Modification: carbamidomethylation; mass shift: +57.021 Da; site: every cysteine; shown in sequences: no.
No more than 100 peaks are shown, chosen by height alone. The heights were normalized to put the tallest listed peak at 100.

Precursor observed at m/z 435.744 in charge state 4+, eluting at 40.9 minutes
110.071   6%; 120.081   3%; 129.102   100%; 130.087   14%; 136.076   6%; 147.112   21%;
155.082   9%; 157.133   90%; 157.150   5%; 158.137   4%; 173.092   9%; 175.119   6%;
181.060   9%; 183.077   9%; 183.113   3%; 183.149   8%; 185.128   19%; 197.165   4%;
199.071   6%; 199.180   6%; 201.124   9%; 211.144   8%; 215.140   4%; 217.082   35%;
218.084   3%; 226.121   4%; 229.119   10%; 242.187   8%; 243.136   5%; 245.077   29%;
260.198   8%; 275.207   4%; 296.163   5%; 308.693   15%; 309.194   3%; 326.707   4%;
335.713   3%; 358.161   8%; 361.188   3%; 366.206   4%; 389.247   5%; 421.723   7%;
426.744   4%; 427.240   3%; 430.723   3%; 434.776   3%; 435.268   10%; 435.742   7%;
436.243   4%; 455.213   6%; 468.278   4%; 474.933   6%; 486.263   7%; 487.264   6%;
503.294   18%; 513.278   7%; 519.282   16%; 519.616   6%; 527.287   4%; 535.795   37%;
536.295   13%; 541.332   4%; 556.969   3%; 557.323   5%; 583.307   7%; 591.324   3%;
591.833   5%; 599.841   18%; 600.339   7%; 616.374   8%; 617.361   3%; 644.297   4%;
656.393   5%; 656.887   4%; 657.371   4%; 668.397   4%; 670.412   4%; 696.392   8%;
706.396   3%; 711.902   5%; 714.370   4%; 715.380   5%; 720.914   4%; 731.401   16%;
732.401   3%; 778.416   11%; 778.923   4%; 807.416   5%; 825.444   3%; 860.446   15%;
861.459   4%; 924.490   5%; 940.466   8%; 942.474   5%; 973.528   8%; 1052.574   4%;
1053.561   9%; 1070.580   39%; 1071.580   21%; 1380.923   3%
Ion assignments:
147.112  y(1) +K
275.207  y(2) +K
389.247  y(3) +N
503.294  y(4) +N
616.374  y(5) +L
308.693  y(5)^2+
731.401  y(6) +D
366.206  y(6)^2+
860.446  y(7) +E
430.723  y(7)^2+
973.528  y(8) +L
1070.580  y(9) +P
535.795  y(9)^2+
599.841  y(10)^2+ +K
656.393  y(11)^2+ +I
720.914  y(12)^2+ +E
778.416  y(13)^2+ +D
519.282  y(13)^3+
556.969  y(14)^3+ +L
185.128  b(2) +AL
129.102  y(1)-H2O
130.087  y(1)-NH3
486.263  y(4)-NH3
714.370  y(6)-NH3
421.723  y(7)-H2O^2+
1052.574  y(9)-H2O
1053.561  y(9)-NH3
527.287  y(9)-NH3^2+
591.324  y(10)-NH3^2+
711.902  y(12)-H2O^2+
157.133  a(2)
435.742  parent^4+
183.149  int PL-CO
201.124  int LD-CO
211.144  int PL
217.082  int DE-CO
229.119  int LD
242.187  int IK
245.077  int DE
358.161  int LDE
455.213  int PLED
468.278  int EIKP
158.137  a(2) isotope
218.084  int DE-CO isotope
309.194  y(5)^2+ isotope
519.616  y(13)^3+ isotope
536.295  y(9)^2+ isotope
600.339  y(10)^2+ isotope
732.401  y(6) isotope
778.923  y(13)^2+ isotope
1071.580  y(9) isotope
Possible sequences:
- ALDEIKPLEDLNNKK	confident
Modifications: none | Chemical formula: C76H130N20O26 | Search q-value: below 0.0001 | Neutral mass: 1738.947 Da

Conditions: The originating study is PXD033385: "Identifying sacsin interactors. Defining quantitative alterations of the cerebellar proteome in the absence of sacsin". Organisms in this study: Homo sapiens and Mus musculus. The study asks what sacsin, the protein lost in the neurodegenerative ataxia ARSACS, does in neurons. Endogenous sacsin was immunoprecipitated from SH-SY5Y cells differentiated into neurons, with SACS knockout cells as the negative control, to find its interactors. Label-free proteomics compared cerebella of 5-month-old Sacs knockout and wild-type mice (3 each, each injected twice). Sample conditions: strain: C57BL/6; material: cerebellum; genotype: Sacs knockout; extract: whole tissue lysate (8 M urea); method: Orbitrap Exploris 480. The digesting enzyme was trypsin. Tandem mass spectra were obtained by HCD.